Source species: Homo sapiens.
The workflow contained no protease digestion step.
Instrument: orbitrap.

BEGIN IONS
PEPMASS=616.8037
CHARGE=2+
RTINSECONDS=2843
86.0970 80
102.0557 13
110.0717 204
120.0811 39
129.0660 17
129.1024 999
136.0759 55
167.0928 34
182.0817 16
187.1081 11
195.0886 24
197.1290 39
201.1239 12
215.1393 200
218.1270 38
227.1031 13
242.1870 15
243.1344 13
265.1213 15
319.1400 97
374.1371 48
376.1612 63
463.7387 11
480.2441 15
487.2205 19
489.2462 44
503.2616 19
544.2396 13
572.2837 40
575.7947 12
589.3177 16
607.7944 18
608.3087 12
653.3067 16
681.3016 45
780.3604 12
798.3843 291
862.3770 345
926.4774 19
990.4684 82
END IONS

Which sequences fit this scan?
#1 EIKPEM(ox)IGHY [99%]

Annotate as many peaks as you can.
86.0970  imm(L/I)
102.0557  a_1
110.0717  imm(H)
136.0759  imm(Y)
167.0928  int. GH-CO
182.0817  y_1
195.0886  int. GH
215.1393  a_2
227.1031  int. PE
242.1870  int. IK
243.1344  b_2
319.1400  y_2
374.1371  int. PEM(ox)
376.1612  y_3
487.2205  int. PEM(ox)I
489.2462  y_4
572.2837  y_5-CH4SO
607.7944  parent-H2O++
681.3016  int. PEM(ox)IGH
798.3843  y_7-CH4SO
862.3770  y_7
926.4774  y_8-CH4SO
990.4684  y_8

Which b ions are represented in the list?
b2.